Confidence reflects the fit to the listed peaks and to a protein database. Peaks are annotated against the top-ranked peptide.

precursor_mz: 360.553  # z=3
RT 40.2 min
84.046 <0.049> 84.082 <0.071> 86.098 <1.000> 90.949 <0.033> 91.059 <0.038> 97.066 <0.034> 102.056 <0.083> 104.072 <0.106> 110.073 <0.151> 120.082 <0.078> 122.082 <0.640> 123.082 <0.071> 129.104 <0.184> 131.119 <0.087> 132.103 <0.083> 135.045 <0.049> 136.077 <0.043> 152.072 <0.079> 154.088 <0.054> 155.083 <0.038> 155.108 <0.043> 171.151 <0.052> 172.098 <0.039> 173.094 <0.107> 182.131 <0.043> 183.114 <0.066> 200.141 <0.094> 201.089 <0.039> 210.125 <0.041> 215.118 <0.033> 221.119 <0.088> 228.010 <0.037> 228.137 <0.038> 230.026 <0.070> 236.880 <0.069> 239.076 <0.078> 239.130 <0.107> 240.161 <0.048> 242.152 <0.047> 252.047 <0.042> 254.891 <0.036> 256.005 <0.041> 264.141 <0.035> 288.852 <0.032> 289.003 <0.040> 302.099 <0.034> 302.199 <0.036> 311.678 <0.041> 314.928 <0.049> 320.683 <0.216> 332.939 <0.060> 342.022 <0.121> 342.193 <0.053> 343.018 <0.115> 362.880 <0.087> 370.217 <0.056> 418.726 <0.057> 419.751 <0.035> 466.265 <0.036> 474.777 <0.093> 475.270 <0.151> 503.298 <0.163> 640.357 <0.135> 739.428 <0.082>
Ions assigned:
  84.046 imm(Q-NH3)
  86.098 imm(L/I)
  110.073 imm(H)
  132.103 y1
  242.152 b2
  311.678 y5-H2O++
  320.683 y5++
  370.217 y6++
  419.751 y7++
  466.265 b8-NH3++
  474.777 b8++
  475.270 y8-NH3++
  503.298 y4
  640.357 y5
  739.428 y6
Likeliest peptide: LQVVHSRQL
Match probability: 0.99
Other candidates: none
Chemical formula: C47H82N16O13
Share of listed intensity explained: 39%
Stretches of unproven order: L1-Q2, S6-Q8

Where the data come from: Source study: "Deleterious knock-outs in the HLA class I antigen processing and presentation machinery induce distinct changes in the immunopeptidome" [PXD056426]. The material is from Homo sapiens. The sample: strain: HAP1; material: cultured cells; extract: HLA class I immunopeptides (W6/32 immunoprecipitation). Undigested sample; no protease applied. Instrument: Q Exactive HF, HCD.